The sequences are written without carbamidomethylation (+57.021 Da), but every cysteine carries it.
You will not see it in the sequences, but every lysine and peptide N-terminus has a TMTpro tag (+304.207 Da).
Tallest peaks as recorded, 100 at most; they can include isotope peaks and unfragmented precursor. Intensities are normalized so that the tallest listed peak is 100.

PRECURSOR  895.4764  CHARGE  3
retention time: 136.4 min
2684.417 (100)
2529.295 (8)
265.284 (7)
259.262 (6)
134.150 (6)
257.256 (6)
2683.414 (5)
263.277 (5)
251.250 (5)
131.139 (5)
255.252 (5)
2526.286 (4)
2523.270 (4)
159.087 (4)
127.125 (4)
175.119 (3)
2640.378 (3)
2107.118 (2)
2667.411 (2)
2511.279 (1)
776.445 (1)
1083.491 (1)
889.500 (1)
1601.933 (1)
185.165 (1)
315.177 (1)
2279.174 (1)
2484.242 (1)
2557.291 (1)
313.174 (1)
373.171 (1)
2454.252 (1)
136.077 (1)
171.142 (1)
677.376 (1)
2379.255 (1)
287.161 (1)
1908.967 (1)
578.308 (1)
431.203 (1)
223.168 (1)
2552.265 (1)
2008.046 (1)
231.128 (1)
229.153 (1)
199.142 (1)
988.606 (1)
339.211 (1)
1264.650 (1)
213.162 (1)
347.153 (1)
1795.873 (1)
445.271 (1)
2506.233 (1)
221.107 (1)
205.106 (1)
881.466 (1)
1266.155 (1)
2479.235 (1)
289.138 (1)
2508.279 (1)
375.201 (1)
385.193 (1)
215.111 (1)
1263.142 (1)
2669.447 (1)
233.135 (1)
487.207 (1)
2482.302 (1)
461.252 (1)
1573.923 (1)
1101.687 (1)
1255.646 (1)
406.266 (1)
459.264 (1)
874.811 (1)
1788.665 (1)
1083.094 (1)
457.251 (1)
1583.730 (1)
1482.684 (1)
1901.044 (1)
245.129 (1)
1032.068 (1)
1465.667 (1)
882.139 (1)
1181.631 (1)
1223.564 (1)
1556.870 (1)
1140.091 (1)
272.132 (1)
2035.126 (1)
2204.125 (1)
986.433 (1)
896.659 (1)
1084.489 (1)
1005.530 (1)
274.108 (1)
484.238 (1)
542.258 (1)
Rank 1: TGDVVIVLTGWRPGSGYTNTMR (0.60)
Observed mass: 2683.407 Da
Ions assigned:
m/z 127.13: tag reporter
m/z 131.14: tag reporter
m/z 134.15: tag reporter
m/z 136.08: immonium Y
m/z 175.12: y1
m/z 406.27: b1
m/z 445.27: b2-H2O
m/z 578.31: b3
m/z 677.38: b4
m/z 776.45: b5
m/z 986.43: y9
m/z 988.61: b7
m/z 1032.07: b17 2+
m/z 1083.49: y10
m/z 1084.49: y10 isotope
m/z 1101.69: b8
m/z 1140.09: y21 2+
m/z 1181.63: b20-NH3 2+
m/z 1255.65: b21 2+
m/z 1465.67: y13-NH3
m/z 1482.68: y13
m/z 1583.73: y14
m/z 1601.93: b12
m/z 1795.87: y16
m/z 1908.97: y17
m/z 2008.05: y18
m/z 2107.12: y19
m/z 2204.13: y20-H2O
m/z 2279.17: y21
m/z 2379.26: b20
m/z 2684.42: parent

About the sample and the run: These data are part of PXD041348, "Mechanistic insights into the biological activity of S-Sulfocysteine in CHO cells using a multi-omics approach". The biological source of the sample is Cricetulus griseus. The sample: run type: fraction series; strain: CHO-K1 GS; material: cells; extract: tryptic peptides, high pH reversed-phase fraction; fraction: fraction 4. Enzymatic digestion was performed using trypsin. The measurements were made on timsTOF Pro.